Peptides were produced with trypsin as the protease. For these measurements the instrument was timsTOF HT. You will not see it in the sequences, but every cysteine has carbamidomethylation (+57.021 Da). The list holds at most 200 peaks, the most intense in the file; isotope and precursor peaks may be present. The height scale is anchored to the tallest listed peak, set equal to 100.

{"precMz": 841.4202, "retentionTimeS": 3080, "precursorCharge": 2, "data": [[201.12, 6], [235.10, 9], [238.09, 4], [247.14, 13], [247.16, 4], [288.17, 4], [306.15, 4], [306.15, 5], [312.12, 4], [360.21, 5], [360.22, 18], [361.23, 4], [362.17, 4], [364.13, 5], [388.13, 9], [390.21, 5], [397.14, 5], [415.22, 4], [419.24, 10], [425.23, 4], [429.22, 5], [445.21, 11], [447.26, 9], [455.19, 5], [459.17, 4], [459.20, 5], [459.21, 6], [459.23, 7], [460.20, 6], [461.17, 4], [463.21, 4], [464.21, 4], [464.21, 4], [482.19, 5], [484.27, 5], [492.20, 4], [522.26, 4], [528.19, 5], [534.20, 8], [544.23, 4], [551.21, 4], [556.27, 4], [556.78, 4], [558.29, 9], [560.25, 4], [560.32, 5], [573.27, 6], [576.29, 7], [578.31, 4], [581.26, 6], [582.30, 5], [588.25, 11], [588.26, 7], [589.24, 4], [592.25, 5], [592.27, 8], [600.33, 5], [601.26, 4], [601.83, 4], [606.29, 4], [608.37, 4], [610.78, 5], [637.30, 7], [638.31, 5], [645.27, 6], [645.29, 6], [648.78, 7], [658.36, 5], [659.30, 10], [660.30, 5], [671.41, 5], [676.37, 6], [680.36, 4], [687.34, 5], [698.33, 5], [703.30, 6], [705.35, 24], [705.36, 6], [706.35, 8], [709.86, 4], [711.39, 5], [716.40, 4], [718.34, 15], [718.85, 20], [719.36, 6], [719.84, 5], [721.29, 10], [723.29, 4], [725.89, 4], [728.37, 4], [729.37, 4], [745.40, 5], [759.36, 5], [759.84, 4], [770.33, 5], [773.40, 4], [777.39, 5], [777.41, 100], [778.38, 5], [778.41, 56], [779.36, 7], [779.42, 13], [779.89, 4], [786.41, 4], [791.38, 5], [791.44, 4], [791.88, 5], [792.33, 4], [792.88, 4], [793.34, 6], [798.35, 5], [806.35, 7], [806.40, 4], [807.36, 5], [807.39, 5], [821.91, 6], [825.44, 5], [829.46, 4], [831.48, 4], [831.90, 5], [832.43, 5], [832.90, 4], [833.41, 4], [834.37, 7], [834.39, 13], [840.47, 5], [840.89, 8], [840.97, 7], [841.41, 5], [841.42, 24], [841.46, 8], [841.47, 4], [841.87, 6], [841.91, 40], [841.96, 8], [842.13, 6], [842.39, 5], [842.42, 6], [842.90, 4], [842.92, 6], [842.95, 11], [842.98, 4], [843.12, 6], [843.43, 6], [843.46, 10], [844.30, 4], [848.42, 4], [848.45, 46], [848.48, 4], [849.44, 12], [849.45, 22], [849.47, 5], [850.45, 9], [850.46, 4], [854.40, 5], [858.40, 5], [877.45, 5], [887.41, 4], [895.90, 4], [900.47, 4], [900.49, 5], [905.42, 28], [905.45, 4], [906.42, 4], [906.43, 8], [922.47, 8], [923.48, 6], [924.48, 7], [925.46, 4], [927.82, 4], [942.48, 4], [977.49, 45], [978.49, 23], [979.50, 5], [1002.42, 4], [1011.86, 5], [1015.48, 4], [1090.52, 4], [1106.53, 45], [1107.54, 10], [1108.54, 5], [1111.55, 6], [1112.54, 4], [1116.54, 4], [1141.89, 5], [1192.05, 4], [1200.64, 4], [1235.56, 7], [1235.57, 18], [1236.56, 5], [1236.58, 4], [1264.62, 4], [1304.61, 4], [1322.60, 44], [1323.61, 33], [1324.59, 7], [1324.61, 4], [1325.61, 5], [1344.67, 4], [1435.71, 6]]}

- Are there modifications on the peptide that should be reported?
  No, none.

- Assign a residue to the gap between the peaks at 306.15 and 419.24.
  The gap amounts to 113.09; the matching residue is leucine or isoleucine (L/I) at residue mass 113.08.

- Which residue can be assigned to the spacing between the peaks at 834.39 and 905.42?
  It works out to 71.03, which fits alanine (A) (residue mass 71.04).

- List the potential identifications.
  VFISEEEAPNFIMR
Estimated confidence: 99%

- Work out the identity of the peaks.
  y2 306.15
b3 360.22
b3 iso1 361.23
internal EEE 388.13
y3 419.24
b4 447.26
internal EEEA 459.17
internal ISEE 459.21
b5-H2O 558.29
b5 576.29
y5 680.36
b6-H2O 687.34
b6 705.35
b6 iso1 706.35
y12^2 718.34
y6 777.41
y6 iso1 778.41
a7 806.40
prec-H2O^2 832.43
b7 834.39
y7 848.45
y7 iso1 849.45
y7 iso2 850.46
b8-H2O 887.41
b8 905.42
b8 iso1 906.43
y8 977.49
y8 iso1 978.49
y9 1106.53
y9 iso1 1107.54
y9 iso2 1108.54
b10 1116.54
y10 1235.57
y10 iso1 1236.58
y11-H2O 1304.61
y11 1322.60
y11 iso1 1323.61
y11 iso2 1324.61
y11 iso3 1325.61
y12 1435.71

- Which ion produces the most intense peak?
  m/z: 777.41 | Ion: y6 | Description: the last 6 residues (PNFIMR), charge 1+